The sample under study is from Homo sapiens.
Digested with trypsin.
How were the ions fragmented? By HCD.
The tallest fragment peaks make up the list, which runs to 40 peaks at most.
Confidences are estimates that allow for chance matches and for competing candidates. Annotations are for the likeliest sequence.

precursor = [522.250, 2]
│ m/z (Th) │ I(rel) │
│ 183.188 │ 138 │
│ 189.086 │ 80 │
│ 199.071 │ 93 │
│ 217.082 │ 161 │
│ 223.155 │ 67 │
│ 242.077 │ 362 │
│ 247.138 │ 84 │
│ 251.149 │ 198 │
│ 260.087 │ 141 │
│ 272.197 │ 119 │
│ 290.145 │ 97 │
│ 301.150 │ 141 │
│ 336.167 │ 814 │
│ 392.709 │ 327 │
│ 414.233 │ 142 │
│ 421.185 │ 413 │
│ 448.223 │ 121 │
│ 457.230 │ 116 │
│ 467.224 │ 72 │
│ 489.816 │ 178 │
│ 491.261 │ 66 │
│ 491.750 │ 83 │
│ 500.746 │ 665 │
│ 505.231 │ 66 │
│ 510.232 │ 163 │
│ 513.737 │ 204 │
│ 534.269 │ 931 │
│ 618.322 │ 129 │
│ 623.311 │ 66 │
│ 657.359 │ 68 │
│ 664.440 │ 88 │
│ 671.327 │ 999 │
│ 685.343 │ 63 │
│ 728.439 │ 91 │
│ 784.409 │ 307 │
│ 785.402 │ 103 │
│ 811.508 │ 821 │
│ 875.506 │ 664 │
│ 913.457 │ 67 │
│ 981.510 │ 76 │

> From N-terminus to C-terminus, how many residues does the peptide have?
It has 8 residues.

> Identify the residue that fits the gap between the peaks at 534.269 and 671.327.
The gap is 137.058, which matches histidine (H), residue mass 137.059.

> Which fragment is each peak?
int. LH-CO = 223.155 | b2-H2O = 242.077 | int. LH = 251.149 | b2 = 260.087 | y2 = 290.145 | y5++ = 336.167 | y6++ = 392.709 | y3 = 421.185 | y7-H2O++ = 448.223 | y7++ = 457.230 | b4 = 510.232 | parent-NH3++ = 513.737 | y4 = 534.269 | b5 = 623.311 | y5 = 671.327 | y6 = 784.409 | y7 = 913.457

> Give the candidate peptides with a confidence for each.
[Carbamyl]-SELHLMDR
Probability: 0.99

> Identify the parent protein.
Leucine-rich PPR motif-containing protein, mitochondrial (LRPPRC, P42704), residues 296 to 303.

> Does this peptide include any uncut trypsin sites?
None.

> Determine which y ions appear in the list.
y2, y3, y4, y5, y6 and y7.

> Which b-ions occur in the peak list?
b2, b4 and b5.